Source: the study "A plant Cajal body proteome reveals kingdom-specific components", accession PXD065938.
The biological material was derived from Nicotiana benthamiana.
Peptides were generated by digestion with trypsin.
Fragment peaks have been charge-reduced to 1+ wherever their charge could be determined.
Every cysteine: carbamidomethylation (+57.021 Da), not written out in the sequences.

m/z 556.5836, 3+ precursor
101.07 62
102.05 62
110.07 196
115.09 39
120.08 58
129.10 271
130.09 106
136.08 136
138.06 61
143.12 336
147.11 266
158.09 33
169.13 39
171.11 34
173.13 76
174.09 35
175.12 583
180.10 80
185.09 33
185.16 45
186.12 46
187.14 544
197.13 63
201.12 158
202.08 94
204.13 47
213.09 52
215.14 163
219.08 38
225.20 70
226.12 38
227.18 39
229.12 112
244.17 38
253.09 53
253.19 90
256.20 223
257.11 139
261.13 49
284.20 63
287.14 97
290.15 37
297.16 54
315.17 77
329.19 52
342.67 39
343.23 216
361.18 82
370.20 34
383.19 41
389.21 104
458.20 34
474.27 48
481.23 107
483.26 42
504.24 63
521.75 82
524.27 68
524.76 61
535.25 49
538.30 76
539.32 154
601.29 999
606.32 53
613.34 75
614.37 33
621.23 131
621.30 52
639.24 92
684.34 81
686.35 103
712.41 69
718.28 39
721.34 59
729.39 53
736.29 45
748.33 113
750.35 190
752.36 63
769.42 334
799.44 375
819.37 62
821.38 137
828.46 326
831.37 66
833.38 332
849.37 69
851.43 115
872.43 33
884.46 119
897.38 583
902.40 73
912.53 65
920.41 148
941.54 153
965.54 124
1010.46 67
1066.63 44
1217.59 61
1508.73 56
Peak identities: [(601.29, "y5"), (175.12, "y1"), (110.07, "immonium H"), (920.41, "b8"), (821.38, "a7"), (621.23, "b5-H2O"), (748.33, "y6"), (389.21, "y3"), (639.24, "b5"), (684.34, "y6-CH4SO"), (902.40, "b8-H2O"), (849.37, "b7"), (831.37, "b7-H2O"), (504.24, "y4"), (102.05, "a1"), (819.37, "y7"), (101.07, "immonium Q"), (1217.59, "y11-CH4SO"), (535.25, "p-CH4SO 3+"), (736.29, "b6"), (718.28, "b6-H2O"), (290.15, "y2"), (158.09, "y1-NH3")]
Proposed sequence: EEQHDPLAM[Oxidation]PDVDR, almost certain
Modifications: oxidation on M9 | Explained intensity: 28% | Bond coverage: 9 of 13 | Observed mass: 1666.729 Da | Stretches of unproven order: E1-D5